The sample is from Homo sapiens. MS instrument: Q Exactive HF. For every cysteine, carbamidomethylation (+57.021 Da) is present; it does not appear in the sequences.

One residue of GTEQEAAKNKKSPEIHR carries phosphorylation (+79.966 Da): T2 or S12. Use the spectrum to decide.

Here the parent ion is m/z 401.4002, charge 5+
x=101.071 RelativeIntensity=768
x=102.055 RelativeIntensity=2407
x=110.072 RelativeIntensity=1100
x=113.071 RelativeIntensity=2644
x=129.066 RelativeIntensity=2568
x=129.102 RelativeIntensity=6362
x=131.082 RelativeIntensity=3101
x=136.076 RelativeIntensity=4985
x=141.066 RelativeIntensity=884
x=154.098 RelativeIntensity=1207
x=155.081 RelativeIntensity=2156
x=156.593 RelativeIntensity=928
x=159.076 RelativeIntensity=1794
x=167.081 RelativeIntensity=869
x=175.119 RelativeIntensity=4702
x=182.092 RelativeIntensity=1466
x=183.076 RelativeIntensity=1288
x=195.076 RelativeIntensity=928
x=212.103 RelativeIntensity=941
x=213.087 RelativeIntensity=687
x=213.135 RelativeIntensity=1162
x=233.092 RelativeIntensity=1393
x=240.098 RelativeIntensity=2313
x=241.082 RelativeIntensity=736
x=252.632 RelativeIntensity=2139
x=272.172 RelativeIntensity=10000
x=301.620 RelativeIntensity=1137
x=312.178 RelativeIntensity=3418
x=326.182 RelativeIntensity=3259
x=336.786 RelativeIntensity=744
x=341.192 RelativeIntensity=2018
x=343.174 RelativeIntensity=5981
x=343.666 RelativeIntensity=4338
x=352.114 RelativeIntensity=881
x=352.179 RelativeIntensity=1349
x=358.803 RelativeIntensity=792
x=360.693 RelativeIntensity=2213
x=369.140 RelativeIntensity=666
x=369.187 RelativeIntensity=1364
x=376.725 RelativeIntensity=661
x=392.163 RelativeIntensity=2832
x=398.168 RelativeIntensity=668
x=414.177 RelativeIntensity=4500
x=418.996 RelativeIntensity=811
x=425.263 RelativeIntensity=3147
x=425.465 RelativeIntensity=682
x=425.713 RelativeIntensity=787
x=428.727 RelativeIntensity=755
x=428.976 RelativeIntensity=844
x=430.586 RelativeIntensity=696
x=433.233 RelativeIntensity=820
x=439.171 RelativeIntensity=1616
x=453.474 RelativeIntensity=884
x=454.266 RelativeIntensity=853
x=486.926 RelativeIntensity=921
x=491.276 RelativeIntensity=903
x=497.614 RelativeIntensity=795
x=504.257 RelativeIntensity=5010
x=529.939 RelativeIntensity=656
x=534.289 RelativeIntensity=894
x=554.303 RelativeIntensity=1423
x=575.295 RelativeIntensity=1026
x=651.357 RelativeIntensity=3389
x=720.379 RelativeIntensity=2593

Site: S12. Peptide: GTEQEAAKNKKS(+79.97)PEIHR. The ion evidence from b2 at 159.076, y12^3 at 486.926 and y13^3 at 529.939 matches a modified S12 and not a modification on T2.

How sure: 99%
Interpreted peaks: y1 (175.119) | y2 (312.178) | y2^2 (156.593) | y3 (425.263) | y3^2 (213.135) | y4 (554.303) | y5 (651.357) | y5^2 (326.182) | y12^3 (486.926) | y13^3 (529.939) | b2 (159.076) | y6-H3PO4 (720.379) | y6-H3PO4^2 (360.693) | b2-H2O (141.066) | b4-H2O (398.168) | a2 (131.082) | immonium Q (101.071) | immonium E (102.055) | immonium H (110.072)